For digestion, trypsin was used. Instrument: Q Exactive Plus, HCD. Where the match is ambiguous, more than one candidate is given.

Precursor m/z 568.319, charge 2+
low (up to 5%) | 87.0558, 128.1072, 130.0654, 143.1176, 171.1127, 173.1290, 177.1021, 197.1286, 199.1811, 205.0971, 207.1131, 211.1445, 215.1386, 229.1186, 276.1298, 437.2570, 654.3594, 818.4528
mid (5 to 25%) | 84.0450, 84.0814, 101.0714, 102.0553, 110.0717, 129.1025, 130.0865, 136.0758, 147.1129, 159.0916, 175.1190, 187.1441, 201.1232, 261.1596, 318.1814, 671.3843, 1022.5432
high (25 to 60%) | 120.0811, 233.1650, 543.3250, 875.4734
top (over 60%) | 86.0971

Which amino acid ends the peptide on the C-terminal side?
R = arginine.

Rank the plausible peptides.
#1 LFGFQPLASR (99%)

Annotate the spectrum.
84.0450 = Imm-Q-NH3 | 86.0971 = Imm-L/I | 101.0714 = Imm-Q | 120.0811 = Imm-F | 175.1190 = y1 | 177.1021 = int(FG-CO) | 205.0971 = int(FG) | 211.1445 = int(PL) | 233.1650 = a2 | 261.1596 = b2 | 318.1814 = b3 | 543.3250 = y5 | 654.3594 = y6-NH3 | 671.3843 = y6 | 818.4528 = y7 | 875.4734 = y8 | 1022.5432 = y9

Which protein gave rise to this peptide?
4-hydroxyphenylpyruvate dioxygenase-like protein (HPDL, Q96IR7), residues 28 to 37.